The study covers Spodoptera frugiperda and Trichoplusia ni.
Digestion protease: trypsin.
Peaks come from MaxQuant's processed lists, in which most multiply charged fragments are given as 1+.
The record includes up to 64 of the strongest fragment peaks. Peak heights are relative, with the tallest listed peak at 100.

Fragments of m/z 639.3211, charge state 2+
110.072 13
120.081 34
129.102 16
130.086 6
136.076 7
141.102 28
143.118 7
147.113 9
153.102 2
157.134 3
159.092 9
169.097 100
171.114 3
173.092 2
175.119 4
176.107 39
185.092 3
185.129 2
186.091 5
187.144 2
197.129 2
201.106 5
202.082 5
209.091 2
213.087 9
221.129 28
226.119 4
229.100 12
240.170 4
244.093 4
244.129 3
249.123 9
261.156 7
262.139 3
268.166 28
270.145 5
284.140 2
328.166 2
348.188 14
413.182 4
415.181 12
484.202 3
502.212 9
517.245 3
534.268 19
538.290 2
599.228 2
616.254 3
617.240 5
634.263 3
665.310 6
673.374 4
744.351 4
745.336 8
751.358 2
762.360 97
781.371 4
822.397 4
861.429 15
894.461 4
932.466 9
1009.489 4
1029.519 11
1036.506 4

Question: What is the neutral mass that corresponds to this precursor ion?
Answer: 1276.628 Da, the result of (m/z minus 1.00728) times 2.

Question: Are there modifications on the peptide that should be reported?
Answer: No.

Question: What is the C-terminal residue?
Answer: K (lysine).

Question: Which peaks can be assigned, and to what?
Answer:
- imm(F), 120.081
- y1-H2O, 129.102
- y1-NH3, 130.086
- internal PA-CO, 141.102
- internal AV-CO, 143.118
- y1, 147.113
- imm(W), 159.092
- internal PA, 169.097
- internal AV, 171.114
- internal VP, 197.129
- internal PM-CO, 201.106
- internal SN, 202.082
- a2, 221.129
- internal PM, 229.100
- y2-NH3, 244.129
- b2, 249.123
- y2, 261.156
- internal PAV, 268.166
- internal TPA, 270.145
- b3-H2O, 328.166
- y3, 348.188
- internal PMW, 415.181
- internal PMWS, 502.212
- y4-NH3, 517.245
- y4, 534.268
- internal PMWSN, 616.254
- y5, 665.310
- y6-H2O, 744.351
- y6-NH3, 745.336
- y6, 762.360
- y7, 861.429
- y8, 932.466
- y9, 1029.519

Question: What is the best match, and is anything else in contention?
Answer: FTPAVPMWSNK
Posterior probability: 99%
Also possible: none in contention

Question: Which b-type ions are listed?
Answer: b2.

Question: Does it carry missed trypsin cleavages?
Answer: Missed sites: 0.

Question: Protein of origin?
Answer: Kelch repeat and BTB domain-containing protein 2 (LOC118275473, A0A9R0DDH6, Spodoptera frugiperda), residues 273 to 283; it is shared, with other genes numbering 1.